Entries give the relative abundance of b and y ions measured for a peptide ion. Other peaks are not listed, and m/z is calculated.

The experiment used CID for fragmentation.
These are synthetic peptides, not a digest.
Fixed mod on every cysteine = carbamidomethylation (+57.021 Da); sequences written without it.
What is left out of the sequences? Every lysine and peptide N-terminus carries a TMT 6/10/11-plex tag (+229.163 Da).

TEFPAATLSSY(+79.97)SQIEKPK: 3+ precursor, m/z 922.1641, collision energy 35
331.218 10 b1
376.276 43 y1
415.797 28 y3²⁺
460.260 37 b2
473.328 97 y2
480.318 16 y4²⁺
536.860 11 y5²⁺
600.889 10 y6²⁺
607.329 49 b3
644.405 21 y7²⁺
704.382 5 b4
765.920 18 y8²⁺
775.419 27 b5
809.436 22 y9²⁺
830.586 28 y3
846.456 33 b6
852.952 34 y10²⁺
909.494 3 y11²⁺
947.504 17 b7
959.629 42 y4
995.537 14 y13²⁺
1031.055 25 y14²⁺
1060.588 32 b8
1072.713 20 y5
1079.582 54 y15²⁺
1146.582 100 b16²⁺
1147.620 54 b9
1153.116 31 y16²⁺
1195.108 4 b17²⁺
1200.772 11 y6
1217.637 6 y17²⁺
1234.652 7 b10
1287.804 13 y7
1477.681 2 b11
1530.833 1 y8
1564.713 1 b12
1617.865 1 y9
1692.772 3 b13
1704.897 4 y10
1805.856 2 b14
1919.029 3 y12
1934.899 7 b15

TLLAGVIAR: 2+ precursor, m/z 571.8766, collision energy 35
175.119 23 y1
229.658 17 y4²⁺
246.156 4 y2
331.218 41 b1
359.240 7 y3
444.302 42 b2
458.309 10 y4
515.330 30 y5
557.386 47 b3
586.367 55 y6
628.423 34 b4
685.445 60 b5
699.451 51 y7
784.513 100 b6
812.535 69 y8
897.597 62 b7
968.634 51 b8

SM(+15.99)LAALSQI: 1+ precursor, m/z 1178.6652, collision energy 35
464.238 7 b2
577.322 11 b3
648.359 30 b4
715.435 1 y7
719.396 57 b5
832.480 100 b6
862.470 1 y8
919.512 52 b7
1047.571 59 b8

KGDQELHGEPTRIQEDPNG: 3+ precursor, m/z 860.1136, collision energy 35
287.135 7 y3
380.242 34 b3²⁺
402.162 3 y4
444.271 3 b4²⁺
508.792 28 b5²⁺
531.205 3 y5
565.335 17 b6²⁺
587.428 7 b1
633.864 34 b7²⁺
644.450 3 b2
656.810 3 y12²⁺
662.375 14 b8²⁺
725.339 14 y13²⁺
726.896 65 b9²⁺
759.477 45 b3
772.347 7 y7
775.422 3 b10²⁺
781.882 7 y14²⁺
887.535 3 b4
903.997 10 b12²⁺
960.539 10 b13²⁺
1016.578 17 b5
1024.568 21 b14²⁺
1089.089 17 b15²⁺
1126.549 28 y10
1129.662 17 b6
1146.603 100 b16²⁺
1312.613 17 y12
1449.672 3 y13
1562.756 3 y14

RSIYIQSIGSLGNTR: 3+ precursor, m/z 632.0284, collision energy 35
237.155 2 b2²⁺
276.167 2 y2
293.697 1 b3²⁺
352.688 1 y7²⁺
375.229 10 b4²⁺
386.271 2 b1
390.210 3 y3
431.771 15 b5²⁺
447.231 26 y4
452.746 2 y9²⁺
473.303 8 b2
495.800 45 b6²⁺
516.775 8 y10²⁺
539.316 45 b7²⁺
560.315 18 y5
573.317 13 y11²⁺
586.387 7 b3
595.858 31 b8²⁺
624.369 14 b9²⁺
647.347 18 y6
654.849 7 y12²⁺
667.885 22 b10²⁺
704.369 100 y7
711.391 6 y13²⁺
724.427 14 b11²⁺
749.451 11 b4
752.938 6 b12²⁺
754.907 3 y14²⁺
809.959 15 b13²⁺
817.453 24 y8
860.483 17 b14²⁺
862.535 13 b5
904.485 34 y9
990.593 7 b6
1032.543 8 y10
1077.625 10 b7
1145.627 2 y11
1190.709 2 b8
1334.763 1 b10

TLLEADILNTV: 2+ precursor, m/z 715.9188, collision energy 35
219.134 7 y2
333.177 20 y3
446.261 27 y4
557.386 13 b3
559.345 13 y5
674.372 13 y6
686.429 13 b4
745.409 13 y7
757.466 13 b5
872.493 27 b6
874.452 7 y8
985.577 93 b7
987.536 7 y9
1098.661 100 b8
1212.704 40 b9

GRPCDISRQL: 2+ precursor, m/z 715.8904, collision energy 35
408.205 6 b5²⁺
416.262 1 y3
443.293 11 b2
464.747 1 b6²⁺
503.294 9 y4
540.346 2 b3
572.798 5 y9²⁺
586.314 28 b8²⁺
616.378 95 y5
650.343 40 b9²⁺
700.376 5 b4
731.405 2 y6
815.403 100 b5
928.487 3 b6
988.488 22 y8
1015.519 2 b7